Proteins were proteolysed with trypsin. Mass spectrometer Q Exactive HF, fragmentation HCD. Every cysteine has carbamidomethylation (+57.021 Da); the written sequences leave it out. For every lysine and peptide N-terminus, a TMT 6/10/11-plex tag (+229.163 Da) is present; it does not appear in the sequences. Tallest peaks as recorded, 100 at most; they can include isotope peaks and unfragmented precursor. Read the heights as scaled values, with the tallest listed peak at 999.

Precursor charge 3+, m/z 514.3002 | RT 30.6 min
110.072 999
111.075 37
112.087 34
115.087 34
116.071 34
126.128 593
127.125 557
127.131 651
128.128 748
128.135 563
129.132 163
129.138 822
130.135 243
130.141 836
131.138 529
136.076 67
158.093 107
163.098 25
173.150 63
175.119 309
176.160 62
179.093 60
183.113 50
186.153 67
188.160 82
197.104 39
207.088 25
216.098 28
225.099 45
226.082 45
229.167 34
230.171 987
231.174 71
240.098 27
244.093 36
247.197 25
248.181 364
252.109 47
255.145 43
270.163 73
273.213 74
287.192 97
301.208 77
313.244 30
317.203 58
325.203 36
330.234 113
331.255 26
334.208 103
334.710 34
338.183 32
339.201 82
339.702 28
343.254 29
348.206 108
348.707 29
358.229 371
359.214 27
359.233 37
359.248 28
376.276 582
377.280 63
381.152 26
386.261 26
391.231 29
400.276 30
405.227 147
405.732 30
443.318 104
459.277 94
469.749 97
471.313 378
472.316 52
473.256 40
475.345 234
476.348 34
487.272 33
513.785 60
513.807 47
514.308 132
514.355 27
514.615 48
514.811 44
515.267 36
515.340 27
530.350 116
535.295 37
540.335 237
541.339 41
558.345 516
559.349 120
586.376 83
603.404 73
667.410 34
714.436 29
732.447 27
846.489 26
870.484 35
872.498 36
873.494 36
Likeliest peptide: GALSHNEQVK (confidence 99%)
Chemical formula: C61[13C]8H115N17[15N]2O20
Intensity explained: 81%
Backbone bonds with an ion: 9 of 9
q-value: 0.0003
Precursor neutral mass: 1539.879 Da
Fragment ions: 110.07: imm. H; 111.08: imm. H isotope; 126.13: reporter ion; 127.13: reporter ion; 127.13: reporter ion; 128.13: reporter ion; 128.14: reporter ion; 129.13: reporter ion; 129.14: reporter ion; 130.14: reporter ion; 130.14: reporter ion; 131.14: reporter ion; 197.10: internal SH-CO; 207.09: internal SH-H2O; 216.10: internal NE-CO; 225.10: internal SH; 226.08: internal NE-H2O; 230.17: intact tag; 231.17: intact tag isotope; 244.09: internal NE; 252.11: internal HN; 287.19: b1; 330.23: a2; 338.18: internal LSH; 339.20: b5-H2O++; 339.70: b5-H2O++ isotope; 348.21: b5++; 348.71: b5++ isotope; 358.23: b2; 359.23: b2 isotope; 359.25: y1-NH3; 376.28: y1; 377.28: y1 isotope; 381.15: internal HNE; 405.23: b6++; 405.73: b6++ isotope; 443.32: a3; 469.75: b7++; 471.31: b3; 472.32: b3 isotope; 475.35: y2; 476.35: y2 isotope; 530.35: a4; 540.34: b4-H2O; 541.34: b4-H2O isotope; 558.35: b4; 559.35: b4 isotope; 586.38: y3-NH3; 603.40: y3; 714.44: y4-H2O; 732.45: y4; 846.49: y5